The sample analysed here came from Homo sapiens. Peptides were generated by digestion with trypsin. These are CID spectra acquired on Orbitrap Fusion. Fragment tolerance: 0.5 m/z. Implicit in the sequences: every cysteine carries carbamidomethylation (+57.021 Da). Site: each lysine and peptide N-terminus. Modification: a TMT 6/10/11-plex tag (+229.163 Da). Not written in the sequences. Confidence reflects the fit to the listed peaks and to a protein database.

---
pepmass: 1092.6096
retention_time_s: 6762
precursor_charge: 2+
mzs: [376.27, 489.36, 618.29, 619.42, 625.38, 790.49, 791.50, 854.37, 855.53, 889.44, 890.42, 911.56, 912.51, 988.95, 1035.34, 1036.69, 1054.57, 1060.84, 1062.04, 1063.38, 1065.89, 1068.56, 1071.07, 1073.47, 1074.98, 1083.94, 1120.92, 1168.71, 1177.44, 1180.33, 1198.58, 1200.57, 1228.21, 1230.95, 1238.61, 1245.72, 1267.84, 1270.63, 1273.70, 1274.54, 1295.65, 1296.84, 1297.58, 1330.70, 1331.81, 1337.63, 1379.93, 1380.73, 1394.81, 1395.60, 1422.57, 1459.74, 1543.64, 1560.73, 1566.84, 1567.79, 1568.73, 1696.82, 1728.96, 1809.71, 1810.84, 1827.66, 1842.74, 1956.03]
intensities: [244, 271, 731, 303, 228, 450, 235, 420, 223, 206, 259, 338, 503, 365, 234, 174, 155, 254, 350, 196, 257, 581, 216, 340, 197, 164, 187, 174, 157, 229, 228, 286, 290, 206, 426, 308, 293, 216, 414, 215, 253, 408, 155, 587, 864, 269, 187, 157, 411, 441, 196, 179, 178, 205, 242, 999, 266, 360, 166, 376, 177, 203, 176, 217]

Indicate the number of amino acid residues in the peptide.
18 residues in total.

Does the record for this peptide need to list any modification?
The answer is no.

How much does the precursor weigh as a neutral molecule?
Using (m/z − 1.00728) × 2, the mass is 2183.205 Da.

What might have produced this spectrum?
* IGGPATQGPGMVVGDELK 0.99

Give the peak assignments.
* 376.27 = y1
* 489.36 = y2
* 618.29 = y3
* 790.49 = y5
* 889.44 = y6
* 1273.70 = y10
* 1330.70 = y11
* 625.38 = b5
* 854.37 = b7
* 911.56 = b8
* 1295.65 = b12
* 1394.81 = b13
* 1566.84 = b15
* 619.42 = y3 iso1
* 791.50 = y5 iso1
* 855.53 = b7 iso1
* 1274.54 = y10 iso1

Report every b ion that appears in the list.
b5, b7, b8, b12, b13 and b15.